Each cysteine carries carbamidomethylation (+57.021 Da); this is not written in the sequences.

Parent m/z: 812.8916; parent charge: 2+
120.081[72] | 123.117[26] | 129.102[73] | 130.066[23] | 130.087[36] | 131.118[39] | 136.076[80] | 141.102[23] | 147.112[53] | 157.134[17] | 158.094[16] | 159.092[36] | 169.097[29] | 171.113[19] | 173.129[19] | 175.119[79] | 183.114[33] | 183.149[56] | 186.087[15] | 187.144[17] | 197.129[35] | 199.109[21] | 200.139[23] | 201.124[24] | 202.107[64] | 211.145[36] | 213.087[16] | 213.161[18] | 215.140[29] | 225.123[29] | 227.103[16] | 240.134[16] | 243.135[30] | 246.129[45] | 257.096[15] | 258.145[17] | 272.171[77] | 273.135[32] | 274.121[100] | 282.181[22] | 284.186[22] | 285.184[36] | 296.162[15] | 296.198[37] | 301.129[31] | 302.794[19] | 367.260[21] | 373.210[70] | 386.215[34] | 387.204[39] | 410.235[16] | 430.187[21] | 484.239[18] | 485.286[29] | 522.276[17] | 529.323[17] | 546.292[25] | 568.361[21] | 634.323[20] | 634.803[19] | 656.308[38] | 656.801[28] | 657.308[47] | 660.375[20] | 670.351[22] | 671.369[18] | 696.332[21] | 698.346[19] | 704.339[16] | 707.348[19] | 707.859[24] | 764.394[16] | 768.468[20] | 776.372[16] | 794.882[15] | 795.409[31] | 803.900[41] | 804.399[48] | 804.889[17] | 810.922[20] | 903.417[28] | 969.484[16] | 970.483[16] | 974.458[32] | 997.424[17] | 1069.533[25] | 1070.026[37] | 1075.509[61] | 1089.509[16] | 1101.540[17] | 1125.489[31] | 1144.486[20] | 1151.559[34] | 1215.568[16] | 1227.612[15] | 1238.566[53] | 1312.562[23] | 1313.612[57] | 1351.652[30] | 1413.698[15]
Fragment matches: y_1 +K = 147.112, y_3 +PE = 373.210, y_8 = 903.417, y_9 +A = 974.458, y_10 +T = 1075.509, y_11 +Y = 1238.566, y_12 +L = 1351.652, b_2 +LC = 274.121, b_3 +L = 387.204, y_1-H2O = 129.102, y_1-NH3 = 130.087, y_2-H2O = 258.145, y_4-H2O = 484.239, b_6-H2O = 704.339, a_2 = 246.129, immonium Y = 136.076
Leading candidate: LCLYTACAGIQ(deam)PEK - 65%
Measured neutral mass: 1623.769 Da

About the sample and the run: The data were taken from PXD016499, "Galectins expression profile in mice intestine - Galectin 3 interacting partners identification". The sample material stems from Mus musculus. Protease for the digest: trypsin. Fragmented by HCD.